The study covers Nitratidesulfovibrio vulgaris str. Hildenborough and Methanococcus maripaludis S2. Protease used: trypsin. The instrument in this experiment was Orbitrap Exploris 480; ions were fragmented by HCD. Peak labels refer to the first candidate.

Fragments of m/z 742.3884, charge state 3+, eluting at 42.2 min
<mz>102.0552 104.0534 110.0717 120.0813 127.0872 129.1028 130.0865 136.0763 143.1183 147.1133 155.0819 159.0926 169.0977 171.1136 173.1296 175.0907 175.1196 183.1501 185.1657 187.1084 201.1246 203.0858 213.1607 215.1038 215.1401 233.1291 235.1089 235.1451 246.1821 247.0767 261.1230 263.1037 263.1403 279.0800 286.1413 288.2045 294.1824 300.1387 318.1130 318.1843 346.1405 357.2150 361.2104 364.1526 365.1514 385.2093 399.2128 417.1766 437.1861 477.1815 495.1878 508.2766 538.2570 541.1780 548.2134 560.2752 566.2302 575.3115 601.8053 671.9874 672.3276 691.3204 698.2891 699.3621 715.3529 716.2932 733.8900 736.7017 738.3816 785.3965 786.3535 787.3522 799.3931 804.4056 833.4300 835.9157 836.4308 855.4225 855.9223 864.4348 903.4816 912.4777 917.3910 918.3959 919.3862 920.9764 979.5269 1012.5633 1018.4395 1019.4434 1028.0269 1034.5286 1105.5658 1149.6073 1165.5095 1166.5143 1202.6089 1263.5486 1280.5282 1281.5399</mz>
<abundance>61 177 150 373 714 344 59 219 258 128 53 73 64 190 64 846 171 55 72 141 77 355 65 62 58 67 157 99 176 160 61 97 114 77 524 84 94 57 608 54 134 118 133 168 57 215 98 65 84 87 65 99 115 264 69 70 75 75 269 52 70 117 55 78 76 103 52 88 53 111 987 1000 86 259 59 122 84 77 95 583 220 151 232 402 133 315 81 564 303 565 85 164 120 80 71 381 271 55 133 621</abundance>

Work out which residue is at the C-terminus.
That is arginine (R).

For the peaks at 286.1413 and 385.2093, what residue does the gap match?
A difference of 99.0680 is observed; it matches valine (V), residue mass 99.0684.

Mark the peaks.
y1	175.12
y2	288.20
y8	1012.56
y9	1149.61
y9^2	575.31
y13^2	785.40
y14^2	835.92
y15^2	864.43
y16^2	920.98
y18^2	1028.03
b2	171.11
b3	286.14
b4	385.21
y15-H2O^2	855.42
y15-NH3^2	855.92
a2	143.12
a4	357.22
precursor-NH3^3	736.70
DFT-H2O internal	346.14
DFT internal	364.15
immonium E	102.06
immonium H	110.07
immonium F	120.08
immonium W	159.09

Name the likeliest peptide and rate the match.
GIDVLGTGDFTHPQWLAELR 0.99